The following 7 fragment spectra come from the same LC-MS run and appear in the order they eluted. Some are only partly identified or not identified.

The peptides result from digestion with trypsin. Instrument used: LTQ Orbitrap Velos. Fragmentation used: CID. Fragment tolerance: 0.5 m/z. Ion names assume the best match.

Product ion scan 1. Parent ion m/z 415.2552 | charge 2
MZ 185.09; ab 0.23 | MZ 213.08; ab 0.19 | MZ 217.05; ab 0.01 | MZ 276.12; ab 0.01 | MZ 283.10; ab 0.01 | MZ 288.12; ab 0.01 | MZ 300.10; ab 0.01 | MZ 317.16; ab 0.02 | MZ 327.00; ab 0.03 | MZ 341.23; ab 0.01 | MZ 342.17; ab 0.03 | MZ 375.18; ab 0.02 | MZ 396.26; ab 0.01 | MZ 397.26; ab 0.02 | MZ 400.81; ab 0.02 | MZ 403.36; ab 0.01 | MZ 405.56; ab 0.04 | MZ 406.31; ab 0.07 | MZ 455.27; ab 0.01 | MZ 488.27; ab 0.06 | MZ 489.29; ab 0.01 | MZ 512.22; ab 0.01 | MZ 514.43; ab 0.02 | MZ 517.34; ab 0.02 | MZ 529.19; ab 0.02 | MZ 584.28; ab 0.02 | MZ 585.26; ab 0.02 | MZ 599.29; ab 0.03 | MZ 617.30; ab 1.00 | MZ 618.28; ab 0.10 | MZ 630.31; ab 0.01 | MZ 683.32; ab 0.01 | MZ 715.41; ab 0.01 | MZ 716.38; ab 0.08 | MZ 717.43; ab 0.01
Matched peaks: 375.18 = y3 +VEK, 488.27 = y4 +I, 617.30 = y5 +Q[Deamidated], 716.38 = y6 +V, 213.08 = b2 +LV, 342.17 = b3 +Q[Deamidated], 599.29 = y5-H2O, 185.09 = a2, 406.31 = p-H2O++, 489.29 = y4 13C, 618.28 = y5 13C, 717.43 = y6 13C
Candidates, best first:
- LVQ[Deamidated]IVEK (confidence 98%)

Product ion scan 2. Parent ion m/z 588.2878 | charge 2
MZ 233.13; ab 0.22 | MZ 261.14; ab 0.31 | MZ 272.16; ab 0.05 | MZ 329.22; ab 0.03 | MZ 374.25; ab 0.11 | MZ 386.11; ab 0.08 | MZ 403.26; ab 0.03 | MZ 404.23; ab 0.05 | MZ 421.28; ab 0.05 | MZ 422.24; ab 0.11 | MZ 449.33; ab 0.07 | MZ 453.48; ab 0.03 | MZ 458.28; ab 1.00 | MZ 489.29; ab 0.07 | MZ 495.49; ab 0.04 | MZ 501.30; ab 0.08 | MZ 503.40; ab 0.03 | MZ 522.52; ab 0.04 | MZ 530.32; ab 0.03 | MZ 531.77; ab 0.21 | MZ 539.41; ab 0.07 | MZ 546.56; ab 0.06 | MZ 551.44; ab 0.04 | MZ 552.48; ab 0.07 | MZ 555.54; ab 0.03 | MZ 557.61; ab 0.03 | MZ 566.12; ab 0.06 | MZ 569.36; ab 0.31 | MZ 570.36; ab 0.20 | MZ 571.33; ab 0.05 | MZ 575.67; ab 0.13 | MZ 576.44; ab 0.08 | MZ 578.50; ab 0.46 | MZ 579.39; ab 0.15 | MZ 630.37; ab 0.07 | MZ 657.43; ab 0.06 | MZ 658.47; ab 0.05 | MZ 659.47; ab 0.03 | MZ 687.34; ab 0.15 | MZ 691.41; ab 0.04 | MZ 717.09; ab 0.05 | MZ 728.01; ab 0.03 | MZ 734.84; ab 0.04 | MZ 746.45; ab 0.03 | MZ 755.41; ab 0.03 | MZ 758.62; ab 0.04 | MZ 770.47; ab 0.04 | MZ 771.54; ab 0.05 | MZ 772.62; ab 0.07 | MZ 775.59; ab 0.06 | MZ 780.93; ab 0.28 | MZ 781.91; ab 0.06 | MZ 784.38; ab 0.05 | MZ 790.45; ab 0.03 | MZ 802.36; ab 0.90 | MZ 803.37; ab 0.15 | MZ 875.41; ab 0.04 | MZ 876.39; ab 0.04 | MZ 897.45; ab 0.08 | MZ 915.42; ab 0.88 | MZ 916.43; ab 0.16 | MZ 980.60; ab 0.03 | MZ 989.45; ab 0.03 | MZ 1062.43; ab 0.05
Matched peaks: 272.16 = y2 +PR, 501.30 = y4 +DN, 630.37 = y5 +E, 687.34 = y6 +G, 802.36 = y7 +N[Deamidated], 915.42 = y8 +L, 458.28 = y8++, 1062.43 = y9 +F, 531.77 = y9++, 261.14 = b2 +IF, 374.25 = b3 +L, 489.29 = b4 +N[Deamidated], 790.45 = b7 +GED, 784.38 = y7-H2O, 897.45 = y8-H2O, 657.43 = b6-H2O, 233.13 = a2, 803.37 = y7 13C, 916.43 = y8 13C
Candidates, best first:
- IFLN[Deamidated]GEDNPR (confidence 99%)

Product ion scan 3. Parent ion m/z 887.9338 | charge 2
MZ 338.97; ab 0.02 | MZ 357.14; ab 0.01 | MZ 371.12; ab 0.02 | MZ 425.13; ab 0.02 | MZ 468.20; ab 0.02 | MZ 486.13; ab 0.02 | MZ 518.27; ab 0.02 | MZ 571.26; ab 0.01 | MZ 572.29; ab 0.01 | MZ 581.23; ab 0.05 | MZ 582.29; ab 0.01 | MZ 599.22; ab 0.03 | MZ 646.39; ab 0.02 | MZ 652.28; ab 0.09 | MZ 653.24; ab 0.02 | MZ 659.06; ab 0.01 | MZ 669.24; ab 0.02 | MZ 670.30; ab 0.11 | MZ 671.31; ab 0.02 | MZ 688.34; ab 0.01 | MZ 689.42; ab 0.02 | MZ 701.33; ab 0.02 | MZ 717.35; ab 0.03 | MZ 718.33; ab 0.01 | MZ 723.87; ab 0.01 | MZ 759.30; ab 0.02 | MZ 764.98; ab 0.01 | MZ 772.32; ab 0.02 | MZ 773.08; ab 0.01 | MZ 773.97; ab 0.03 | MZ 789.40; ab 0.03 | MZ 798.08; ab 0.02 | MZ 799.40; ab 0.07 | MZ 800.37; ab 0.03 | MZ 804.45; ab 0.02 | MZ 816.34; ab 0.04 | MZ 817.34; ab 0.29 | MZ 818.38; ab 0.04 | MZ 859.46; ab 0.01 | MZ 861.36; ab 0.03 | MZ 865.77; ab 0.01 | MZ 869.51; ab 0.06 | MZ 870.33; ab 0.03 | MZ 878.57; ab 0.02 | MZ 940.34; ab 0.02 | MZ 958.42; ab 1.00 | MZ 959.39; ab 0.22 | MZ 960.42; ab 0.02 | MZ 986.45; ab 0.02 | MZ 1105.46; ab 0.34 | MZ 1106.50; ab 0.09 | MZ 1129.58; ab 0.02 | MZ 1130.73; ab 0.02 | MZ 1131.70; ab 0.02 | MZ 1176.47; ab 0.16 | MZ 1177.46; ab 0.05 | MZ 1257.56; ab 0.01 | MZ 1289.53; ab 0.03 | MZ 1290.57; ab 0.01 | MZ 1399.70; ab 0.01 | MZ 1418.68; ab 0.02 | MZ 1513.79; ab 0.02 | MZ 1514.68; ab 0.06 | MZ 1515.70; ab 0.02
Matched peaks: 518.27 = y4, 717.35 = y6 +AQ, 804.45 = y7 +S, 861.36 = y8 +G, 958.42 = y9 +P, 1105.46 = y10 +F, 1176.47 = y11 +A, 1289.53 = y12 +L, 773.97 = y14++ +QE, 599.22 = b5, 670.30 = b6 +A, 817.34 = b7 +F, 1257.56 = b12, 468.20 = b4-H2O, 581.23 = b5-H2O, 652.28 = b6-H2O, 799.40 = b7-H2O, 789.40 = a7, 671.31 = b6 13C, 718.33 = y6 13C, 818.38 = b7 13C, 959.39 = y9 13C, 1106.50 = y10 13C, 1177.46 = y11 13C, 1290.57 = y12 13C
Candidates, best first:
- Q[Deamidated]VQELAFPGSAQDVER (confidence 90%)
- QVQ[Deamidated]ELAFPGSAQDVER (confidence 5%)

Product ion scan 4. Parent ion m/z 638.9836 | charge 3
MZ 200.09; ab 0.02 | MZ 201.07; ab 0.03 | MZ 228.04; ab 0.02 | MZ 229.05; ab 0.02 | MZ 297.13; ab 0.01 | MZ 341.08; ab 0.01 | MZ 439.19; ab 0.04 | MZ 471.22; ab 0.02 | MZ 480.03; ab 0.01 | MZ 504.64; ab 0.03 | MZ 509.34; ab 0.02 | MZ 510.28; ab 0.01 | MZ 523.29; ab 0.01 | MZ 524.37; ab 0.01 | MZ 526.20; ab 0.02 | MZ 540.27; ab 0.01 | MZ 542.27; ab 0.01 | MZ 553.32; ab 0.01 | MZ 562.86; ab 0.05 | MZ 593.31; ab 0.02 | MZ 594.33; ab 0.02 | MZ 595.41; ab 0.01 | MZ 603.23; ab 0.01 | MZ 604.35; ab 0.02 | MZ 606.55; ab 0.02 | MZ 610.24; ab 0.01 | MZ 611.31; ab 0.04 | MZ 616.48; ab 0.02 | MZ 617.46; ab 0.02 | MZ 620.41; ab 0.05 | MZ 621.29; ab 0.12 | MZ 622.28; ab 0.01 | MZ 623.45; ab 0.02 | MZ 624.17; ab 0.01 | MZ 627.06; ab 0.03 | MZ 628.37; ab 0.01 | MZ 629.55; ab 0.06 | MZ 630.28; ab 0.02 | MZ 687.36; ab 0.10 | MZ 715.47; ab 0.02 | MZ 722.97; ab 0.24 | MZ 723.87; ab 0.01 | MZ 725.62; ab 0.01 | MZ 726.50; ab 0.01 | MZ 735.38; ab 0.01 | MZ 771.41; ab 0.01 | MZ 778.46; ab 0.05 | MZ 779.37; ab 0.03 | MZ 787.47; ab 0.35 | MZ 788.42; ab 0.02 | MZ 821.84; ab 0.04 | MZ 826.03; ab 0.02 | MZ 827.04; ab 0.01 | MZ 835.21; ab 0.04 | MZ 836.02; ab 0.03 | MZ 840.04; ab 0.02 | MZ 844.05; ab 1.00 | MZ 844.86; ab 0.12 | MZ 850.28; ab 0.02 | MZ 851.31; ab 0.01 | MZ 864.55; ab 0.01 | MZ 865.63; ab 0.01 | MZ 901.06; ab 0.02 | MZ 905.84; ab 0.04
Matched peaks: 687.36 = y11++, 722.97 = y12++ +A, 787.47 = y13++ +E, 844.05 = y14++ +L, 229.05 = b2 +N[Deamidated]I, 778.46 = y13-H2O++, 611.31 = b6-H2O, 201.07 = a2
Candidates, best first:
- N[Deamidated]ILEASYDTKFEEINK (confidence 85%)

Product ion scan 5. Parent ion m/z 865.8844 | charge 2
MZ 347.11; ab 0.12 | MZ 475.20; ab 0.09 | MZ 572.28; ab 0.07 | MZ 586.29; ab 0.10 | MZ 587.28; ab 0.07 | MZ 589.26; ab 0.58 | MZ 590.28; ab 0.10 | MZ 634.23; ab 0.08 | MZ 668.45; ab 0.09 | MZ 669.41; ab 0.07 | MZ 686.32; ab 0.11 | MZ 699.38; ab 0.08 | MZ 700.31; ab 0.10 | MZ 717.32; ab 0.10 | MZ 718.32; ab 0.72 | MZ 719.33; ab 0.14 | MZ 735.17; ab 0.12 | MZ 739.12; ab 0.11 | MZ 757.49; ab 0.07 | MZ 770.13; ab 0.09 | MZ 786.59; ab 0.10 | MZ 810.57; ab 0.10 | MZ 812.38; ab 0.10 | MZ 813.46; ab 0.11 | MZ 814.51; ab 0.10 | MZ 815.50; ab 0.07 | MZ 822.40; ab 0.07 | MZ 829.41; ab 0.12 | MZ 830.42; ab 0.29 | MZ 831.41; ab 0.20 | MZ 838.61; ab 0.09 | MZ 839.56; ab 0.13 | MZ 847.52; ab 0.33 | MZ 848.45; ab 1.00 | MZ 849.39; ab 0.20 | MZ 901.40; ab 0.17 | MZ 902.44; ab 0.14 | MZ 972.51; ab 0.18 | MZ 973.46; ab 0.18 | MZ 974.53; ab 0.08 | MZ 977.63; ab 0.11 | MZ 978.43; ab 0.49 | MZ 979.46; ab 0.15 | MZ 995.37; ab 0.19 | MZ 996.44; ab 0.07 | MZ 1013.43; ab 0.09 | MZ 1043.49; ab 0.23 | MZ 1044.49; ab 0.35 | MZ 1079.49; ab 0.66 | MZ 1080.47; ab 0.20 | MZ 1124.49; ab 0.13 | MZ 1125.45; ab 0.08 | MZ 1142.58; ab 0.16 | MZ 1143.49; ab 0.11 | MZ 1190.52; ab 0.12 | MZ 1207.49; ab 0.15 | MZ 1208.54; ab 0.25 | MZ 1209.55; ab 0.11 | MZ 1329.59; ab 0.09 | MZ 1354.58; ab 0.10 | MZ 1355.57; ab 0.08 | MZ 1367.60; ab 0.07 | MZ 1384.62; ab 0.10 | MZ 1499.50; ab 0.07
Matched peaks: 347.11 = y3 +N[Deamidated]GR, 475.20 = y4 +Q, 589.26 = y5 +N, 718.32 = y6 +E, 978.43 = y8 +LF, 1079.49 = y9 +T, 1207.49 = y10 +Q, 1354.58 = y11 +F, 822.40 = y14++ +SN[Deamidated]S, 1013.43 = b9, 1142.58 = b10 +E, 1384.62 = b12 +NQ, 1499.50 = b13 +N[Deamidated], 572.28 = y5-NH3, 700.31 = y6-H2O, 1190.52 = y10-NH3, 634.23 = b6-H2O, 848.45 = b8-H2O, 995.37 = b9-H2O, 1124.49 = b10-H2O, 1367.60 = b12-NH3, 590.28 = y5 13C, 719.33 = y6 13C, 979.46 = y8 13C, 1080.47 = y9 13C, 1143.49 = b10 13C, 1355.57 = y11 13C
Candidates, best first:
- SSN[Deamidated]SFQTLFENQN[Deamidated]GR (confidence 70%)
- SSNSFQ[Deamidated]TLFENQN[Deamidated]GR (confidence 25%)

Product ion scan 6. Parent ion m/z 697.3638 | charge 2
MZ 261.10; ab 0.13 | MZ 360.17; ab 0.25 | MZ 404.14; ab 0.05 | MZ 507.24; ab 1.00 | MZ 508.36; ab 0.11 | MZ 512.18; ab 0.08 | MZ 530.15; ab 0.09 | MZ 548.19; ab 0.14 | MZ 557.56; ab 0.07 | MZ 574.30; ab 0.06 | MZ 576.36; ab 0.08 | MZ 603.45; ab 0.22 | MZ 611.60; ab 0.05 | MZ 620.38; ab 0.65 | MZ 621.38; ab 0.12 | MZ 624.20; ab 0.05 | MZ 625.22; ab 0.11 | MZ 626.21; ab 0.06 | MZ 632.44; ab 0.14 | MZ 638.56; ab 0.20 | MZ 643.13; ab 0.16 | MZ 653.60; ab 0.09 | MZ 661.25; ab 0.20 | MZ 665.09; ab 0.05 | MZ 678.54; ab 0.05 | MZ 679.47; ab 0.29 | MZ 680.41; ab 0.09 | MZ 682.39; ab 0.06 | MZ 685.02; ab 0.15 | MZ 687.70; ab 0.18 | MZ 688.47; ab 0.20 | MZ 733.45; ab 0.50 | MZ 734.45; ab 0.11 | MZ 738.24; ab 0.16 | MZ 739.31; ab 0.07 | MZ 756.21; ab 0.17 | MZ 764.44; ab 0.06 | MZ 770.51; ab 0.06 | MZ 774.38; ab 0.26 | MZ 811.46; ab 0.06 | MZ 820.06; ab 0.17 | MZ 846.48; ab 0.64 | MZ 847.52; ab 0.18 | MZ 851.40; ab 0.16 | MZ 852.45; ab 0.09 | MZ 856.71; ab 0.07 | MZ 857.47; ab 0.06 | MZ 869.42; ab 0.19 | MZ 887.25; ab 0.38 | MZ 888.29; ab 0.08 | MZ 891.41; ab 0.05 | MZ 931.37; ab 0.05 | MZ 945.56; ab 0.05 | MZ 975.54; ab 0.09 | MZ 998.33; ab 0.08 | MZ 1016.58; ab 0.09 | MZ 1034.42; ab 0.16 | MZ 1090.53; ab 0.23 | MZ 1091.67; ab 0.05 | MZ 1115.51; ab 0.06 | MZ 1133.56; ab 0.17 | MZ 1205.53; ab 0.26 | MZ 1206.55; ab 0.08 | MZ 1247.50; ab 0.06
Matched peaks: 261.10 = y2 +NK, 360.17 = y3 +V, 507.24 = y4 +F, 620.38 = y5 +L, 733.45 = y6 +L, 846.48 = y7 +L, 975.54 = y8 +E, 1090.53 = y9 +N[Deamidated], 1205.53 = y10 +D, 603.45 = y10++, 548.19 = b5, 661.25 = b6 +L, 774.38 = b7 +L, 887.25 = b8 +L, 1034.42 = b9 +F, 1133.56 = b10 +V, 1247.50 = b11 +N, 530.15 = b5-H2O, 643.13 = b6-H2O, 756.21 = b7-H2O, 869.42 = b8-H2O, 1115.51 = b10-H2O, 688.47 = p-H2O++, 508.36 = y4 13C, 621.38 = y5 13C, 734.45 = y6 13C, 847.52 = y7 13C, 888.29 = b8 13C, 1091.67 = y9 13C, 1206.55 = y10 13C
Candidates, best first:
- STDN[Deamidated]ELLLFVNK (confidence 99%)

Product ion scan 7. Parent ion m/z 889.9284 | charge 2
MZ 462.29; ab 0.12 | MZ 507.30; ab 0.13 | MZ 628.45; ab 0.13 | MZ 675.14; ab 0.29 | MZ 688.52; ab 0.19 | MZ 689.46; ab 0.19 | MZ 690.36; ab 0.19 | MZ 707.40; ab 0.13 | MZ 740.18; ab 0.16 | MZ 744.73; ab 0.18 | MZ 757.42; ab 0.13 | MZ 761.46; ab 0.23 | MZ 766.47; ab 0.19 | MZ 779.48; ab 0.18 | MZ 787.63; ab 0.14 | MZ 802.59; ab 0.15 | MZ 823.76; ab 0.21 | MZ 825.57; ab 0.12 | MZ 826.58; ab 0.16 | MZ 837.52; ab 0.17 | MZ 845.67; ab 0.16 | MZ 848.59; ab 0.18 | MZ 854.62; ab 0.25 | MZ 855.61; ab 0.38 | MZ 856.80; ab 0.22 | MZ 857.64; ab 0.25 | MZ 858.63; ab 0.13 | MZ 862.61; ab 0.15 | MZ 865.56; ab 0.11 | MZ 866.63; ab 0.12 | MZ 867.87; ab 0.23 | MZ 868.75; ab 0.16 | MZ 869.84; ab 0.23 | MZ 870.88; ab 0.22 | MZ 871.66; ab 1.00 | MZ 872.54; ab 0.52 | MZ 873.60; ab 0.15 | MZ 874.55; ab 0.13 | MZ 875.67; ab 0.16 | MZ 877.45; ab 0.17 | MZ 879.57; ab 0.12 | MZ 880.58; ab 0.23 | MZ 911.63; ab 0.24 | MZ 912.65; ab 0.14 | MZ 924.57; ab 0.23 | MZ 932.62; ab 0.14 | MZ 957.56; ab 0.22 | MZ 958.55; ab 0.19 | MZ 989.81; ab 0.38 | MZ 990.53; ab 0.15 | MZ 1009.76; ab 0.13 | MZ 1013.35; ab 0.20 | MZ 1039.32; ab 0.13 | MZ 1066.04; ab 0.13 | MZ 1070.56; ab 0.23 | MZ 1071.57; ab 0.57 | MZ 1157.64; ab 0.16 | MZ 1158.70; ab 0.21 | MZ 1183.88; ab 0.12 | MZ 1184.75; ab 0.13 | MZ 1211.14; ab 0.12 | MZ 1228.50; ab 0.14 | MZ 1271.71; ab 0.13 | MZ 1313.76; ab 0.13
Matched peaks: 462.29 = y4, 761.46 = y7 +N[Deamidated]AL, 924.57 = y8 +Y, 1071.57 = y9 +F, 1184.75 = y10 +I, 1313.76 = y11 +E, 855.61 = b7, 628.45 = y6-H2O, 837.52 = b7-H2O, 856.80 = b7 13C
Candidates, best first:
- NTSYEIFYN[Deamidated]ALDTVK (confidence 70%)